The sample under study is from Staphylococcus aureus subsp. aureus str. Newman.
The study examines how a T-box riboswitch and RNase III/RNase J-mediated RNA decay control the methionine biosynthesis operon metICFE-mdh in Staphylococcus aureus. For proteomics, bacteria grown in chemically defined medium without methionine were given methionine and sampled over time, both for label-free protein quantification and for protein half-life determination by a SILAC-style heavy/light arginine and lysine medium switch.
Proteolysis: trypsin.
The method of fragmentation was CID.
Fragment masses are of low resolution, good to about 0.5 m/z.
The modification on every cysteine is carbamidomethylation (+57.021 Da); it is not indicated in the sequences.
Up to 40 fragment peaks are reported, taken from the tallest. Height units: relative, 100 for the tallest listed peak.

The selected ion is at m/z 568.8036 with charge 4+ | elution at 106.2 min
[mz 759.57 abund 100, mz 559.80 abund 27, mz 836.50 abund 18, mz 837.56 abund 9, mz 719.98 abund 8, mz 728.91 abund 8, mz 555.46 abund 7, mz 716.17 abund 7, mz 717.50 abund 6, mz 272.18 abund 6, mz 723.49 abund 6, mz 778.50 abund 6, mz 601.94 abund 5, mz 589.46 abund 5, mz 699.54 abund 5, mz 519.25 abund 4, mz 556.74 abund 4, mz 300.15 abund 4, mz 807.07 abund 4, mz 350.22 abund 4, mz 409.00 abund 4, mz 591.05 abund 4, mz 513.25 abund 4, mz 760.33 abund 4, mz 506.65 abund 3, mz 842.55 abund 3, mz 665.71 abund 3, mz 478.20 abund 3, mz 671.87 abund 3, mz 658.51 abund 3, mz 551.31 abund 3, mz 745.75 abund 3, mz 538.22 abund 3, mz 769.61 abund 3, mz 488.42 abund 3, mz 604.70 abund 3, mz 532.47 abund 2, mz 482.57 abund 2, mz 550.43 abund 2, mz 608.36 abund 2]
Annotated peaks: y(4) = 488.42, y(5) +T = 589.46, y(7) +GA = 717.50, y(12)(2+) = 658.51, b(12)(2+) = 728.91, b(14)(2+) +VG = 807.07, b(15)(2+) +A = 842.55, b(12)-H2O(2+) = 719.98
Peptide: EEAEKLKEQLEEVGATVEIK [0.45]; or EEAEKLKEQLEEVGATVELK [0.45]
The I/L forms fit the peaks equally well.
Observed mass: 2271.185 Da